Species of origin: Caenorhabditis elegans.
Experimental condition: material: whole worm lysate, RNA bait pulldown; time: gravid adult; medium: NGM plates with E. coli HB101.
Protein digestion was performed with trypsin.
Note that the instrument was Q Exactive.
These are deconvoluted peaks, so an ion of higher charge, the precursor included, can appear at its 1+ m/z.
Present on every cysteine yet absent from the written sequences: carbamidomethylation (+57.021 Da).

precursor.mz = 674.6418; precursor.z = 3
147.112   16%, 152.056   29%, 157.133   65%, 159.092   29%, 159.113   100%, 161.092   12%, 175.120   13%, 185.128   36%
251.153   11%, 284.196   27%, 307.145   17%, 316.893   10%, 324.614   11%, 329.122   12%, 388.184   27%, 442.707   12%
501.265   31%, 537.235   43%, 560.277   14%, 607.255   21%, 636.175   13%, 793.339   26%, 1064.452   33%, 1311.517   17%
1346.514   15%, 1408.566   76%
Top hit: TSQALLPSCN[Deamidated]GVWSDEEK
Chance of being right: 0.85
PTMs: deamidation on N10
Calculated mass: 2020.9048 Da
Share of listed intensity explained: 54%
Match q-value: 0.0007
From protein: Cytosolic carboxypeptidase 1 (ccpp-1, O76373)
Position in protein: 34-51
Residues whose order the peaks leave open: T1-A4, S8-C9, N10-V12, S14-E17
Ion assignments:
mz,ion
147.112,y1 +K
607.255,y5
793.339,y6 +W
1064.452,y9 +N[Deamidated]GV
1311.517,y11 +SC
1408.566,y12 +P
388.184,b4
501.265,b5 +L
161.092,a2
157.133,internal-AL-28
185.128,internal-AL
159.092,imm(W)